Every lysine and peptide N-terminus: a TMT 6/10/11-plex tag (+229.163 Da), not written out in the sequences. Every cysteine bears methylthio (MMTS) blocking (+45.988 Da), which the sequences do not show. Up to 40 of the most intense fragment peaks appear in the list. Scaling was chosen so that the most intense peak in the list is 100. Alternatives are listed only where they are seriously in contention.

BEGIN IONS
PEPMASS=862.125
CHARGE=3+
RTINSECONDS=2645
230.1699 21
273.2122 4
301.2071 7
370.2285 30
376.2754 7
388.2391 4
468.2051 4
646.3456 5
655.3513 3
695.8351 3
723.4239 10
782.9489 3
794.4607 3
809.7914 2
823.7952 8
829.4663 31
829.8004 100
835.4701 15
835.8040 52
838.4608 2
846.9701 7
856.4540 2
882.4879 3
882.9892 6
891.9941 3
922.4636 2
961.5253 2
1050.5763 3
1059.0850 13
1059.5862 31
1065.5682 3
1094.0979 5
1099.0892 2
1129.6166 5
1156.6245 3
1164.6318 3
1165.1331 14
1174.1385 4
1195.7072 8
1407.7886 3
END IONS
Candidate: AS(ph)PVVEERPDKDFAEK
P(correct): 99%
Modifications: phosphorylation on S2; Cleavages seen: 7 of 15; Precursor neutral mass: 2583.353 Da; Order not fixed by the main ion series: P3-E6, E7-R8, P9-D10, K11-D12, F13-E15
Fragment assignments: 230.1699: cleaved tag, 273.2122: a1, 301.2071: b1, 370.2285: b2-H3PO4, 376.2754: y1, 468.2051: b2, 646.3456: b10-H3PO4++, 723.4239: y4, 794.4607: b6-H3PO4, 829.4663: p-H3PO4+++, 846.9701: y10++, 856.4540: p-NH3+++, 882.4879: b12-H3PO4++, 882.9892: b12-H3PO4++ isotope, 922.4636: b12-H2O++, 1050.5763: y14-NH3++, 1059.0850: y14++, 1059.5862: y14++ isotope, 1195.7072: y6, 1407.7886: y8

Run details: Species: Mus musculus. Sample conditions: strain: C57BL/6J; material: quadriceps muscle; extract: TiO2 phosphopeptide enrichment (acetyl-lysine flow-through); sex: female; mixed groups: young, aged, aged + Corylin, pooled reference. Cleaved with trypsin. The spectra were recorded on Orbitrap Fusion Lumos.